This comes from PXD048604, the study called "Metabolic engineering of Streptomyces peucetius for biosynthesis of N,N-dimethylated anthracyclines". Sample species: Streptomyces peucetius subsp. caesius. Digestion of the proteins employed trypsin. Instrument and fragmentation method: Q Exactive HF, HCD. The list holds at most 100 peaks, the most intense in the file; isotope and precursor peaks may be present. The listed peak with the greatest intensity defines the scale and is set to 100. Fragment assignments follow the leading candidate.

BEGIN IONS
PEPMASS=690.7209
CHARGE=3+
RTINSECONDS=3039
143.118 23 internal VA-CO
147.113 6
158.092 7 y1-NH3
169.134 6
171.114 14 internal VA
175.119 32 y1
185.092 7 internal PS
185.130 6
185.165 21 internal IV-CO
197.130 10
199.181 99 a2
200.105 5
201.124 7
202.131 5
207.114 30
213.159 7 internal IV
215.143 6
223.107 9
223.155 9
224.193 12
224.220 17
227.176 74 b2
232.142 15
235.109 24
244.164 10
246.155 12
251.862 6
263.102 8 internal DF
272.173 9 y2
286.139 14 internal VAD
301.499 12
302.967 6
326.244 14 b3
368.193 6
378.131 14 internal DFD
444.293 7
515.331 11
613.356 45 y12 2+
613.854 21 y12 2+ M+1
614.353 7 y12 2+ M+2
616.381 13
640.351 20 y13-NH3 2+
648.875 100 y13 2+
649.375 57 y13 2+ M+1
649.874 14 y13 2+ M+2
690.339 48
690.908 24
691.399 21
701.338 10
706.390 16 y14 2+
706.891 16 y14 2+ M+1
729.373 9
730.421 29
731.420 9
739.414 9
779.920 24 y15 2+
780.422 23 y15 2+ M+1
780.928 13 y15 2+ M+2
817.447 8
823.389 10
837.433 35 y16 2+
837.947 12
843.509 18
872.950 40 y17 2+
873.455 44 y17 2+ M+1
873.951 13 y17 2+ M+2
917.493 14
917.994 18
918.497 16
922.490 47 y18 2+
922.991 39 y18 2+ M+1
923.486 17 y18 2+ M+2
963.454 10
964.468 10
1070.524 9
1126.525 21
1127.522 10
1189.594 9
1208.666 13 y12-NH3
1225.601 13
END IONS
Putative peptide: LIVADFDAPSGSGVVLTRPR (0.90)
Modifications: none
Theoretical neutral mass: 2069.1269 Da
Error: +6.7 ppm
Bond coverage: 9 of 19
Measured neutral mass: 2069.141 Da
Order not shown by the fragments: P9-R18
Probably co-isolated: AYAESGRIDYVINTAGVLR (3+), giving b2 at 235.109, y4 at 444.293, y5 at 515.331, y6 at 616.381, y7 at 730.421, y8 at 843.509, b9 at 963.454, b10 at 1126.525